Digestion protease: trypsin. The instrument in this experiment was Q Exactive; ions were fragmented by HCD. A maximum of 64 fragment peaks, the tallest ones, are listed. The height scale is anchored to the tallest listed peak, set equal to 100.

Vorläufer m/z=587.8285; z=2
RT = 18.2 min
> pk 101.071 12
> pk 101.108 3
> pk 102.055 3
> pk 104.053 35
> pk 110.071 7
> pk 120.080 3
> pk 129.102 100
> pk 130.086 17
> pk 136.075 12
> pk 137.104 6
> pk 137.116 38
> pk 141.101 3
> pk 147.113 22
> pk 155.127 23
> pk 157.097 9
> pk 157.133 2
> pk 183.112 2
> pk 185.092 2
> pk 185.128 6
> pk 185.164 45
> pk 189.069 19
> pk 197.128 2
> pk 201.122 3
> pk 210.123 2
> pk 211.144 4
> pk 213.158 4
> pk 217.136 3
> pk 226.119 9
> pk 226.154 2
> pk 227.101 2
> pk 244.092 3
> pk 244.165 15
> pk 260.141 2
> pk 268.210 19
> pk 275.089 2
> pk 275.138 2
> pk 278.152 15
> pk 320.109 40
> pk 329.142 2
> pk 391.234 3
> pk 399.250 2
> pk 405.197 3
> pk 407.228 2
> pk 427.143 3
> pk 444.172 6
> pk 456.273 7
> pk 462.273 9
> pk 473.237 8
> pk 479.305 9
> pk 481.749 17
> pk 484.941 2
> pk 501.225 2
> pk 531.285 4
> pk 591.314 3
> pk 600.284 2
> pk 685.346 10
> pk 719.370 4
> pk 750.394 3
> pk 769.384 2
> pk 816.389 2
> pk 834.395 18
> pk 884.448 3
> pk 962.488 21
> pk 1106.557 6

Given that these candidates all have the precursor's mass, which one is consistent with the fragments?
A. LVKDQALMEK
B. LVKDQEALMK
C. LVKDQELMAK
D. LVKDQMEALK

Selected: B, LVKDQEALMK. The number of matched b and y ions is 9 for A, 12 for B, 10 for C and 9 for D.

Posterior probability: 0.99
Ions assigned:
101.07 → imm. Q
101.11 → imm. K
102.06 → imm. E
104.05 → imm. M
129.10 → y1-H2O
130.09 → y1-NH3
147.11 → y1
185.16 → a2
213.16 → b2
260.14 → y2-H2O
278.15 → y2
329.14 → QEA internal
391.23 → y3
444.17 → DQEA internal
456.27 → b4
462.27 → y4
473.24 → y8-NH3^2+
481.75 → y8^2+
501.23 → KDQE internal
531.29 → y9^2+
591.31 → y5
719.37 → y6
816.39 → y7-H2O
834.40 → y7
962.49 → y8